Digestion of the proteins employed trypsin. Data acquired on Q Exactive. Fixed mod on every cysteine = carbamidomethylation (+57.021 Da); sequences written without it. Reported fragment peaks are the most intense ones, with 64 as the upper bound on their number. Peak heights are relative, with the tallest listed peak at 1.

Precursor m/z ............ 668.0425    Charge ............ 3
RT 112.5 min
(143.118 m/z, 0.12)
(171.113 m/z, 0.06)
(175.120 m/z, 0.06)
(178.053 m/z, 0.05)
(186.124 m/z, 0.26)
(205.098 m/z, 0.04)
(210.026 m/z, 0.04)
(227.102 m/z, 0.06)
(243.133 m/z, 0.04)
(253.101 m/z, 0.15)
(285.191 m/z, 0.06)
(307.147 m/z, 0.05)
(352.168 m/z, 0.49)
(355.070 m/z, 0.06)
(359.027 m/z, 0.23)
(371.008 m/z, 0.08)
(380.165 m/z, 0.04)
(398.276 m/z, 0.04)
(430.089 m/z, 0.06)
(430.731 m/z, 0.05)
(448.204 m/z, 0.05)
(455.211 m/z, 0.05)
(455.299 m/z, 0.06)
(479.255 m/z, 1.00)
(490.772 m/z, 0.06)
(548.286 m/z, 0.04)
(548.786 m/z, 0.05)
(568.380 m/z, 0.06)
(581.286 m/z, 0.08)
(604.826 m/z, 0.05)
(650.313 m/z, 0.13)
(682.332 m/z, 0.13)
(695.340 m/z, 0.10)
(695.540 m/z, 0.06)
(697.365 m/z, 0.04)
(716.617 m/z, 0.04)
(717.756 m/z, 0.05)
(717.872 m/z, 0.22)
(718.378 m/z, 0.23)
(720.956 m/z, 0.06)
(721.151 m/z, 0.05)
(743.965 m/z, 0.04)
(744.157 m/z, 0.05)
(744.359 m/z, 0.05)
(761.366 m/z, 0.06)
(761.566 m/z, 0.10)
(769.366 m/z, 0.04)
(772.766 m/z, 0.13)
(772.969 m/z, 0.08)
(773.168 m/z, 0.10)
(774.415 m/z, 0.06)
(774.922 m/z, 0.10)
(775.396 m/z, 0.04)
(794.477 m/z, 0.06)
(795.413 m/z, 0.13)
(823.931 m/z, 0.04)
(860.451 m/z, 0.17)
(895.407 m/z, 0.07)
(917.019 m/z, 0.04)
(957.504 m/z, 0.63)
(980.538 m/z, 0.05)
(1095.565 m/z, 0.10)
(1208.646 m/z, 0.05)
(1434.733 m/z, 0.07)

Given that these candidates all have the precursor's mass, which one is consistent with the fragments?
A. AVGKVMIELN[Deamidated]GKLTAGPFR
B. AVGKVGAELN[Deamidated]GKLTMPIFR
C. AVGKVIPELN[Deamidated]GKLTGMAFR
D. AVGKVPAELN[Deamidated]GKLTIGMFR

C; AVGKVIPELN[Deamidated]GKLTGMAFR. Matched b and y ions: 4 for A, 4 for B, 17 for C and 6 for D.

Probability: 99%
Annotated peaks:
143.12	a2
171.11	b2
175.12	y1
285.19	internal VGK
398.28	internal GKVI
455.21	internal PELN[Deamidated]
455.30	b5
490.77	y9++
548.29	y10++
568.38	b6
581.29	y5
604.83	y11++
682.33	y6
717.87	y13++
718.38	y13++ iso1
774.42	y14++
774.92	y14++ iso1
794.48	b8
795.41	y7
980.54	y9
1095.57	y10
1208.65	y11
1434.73	y13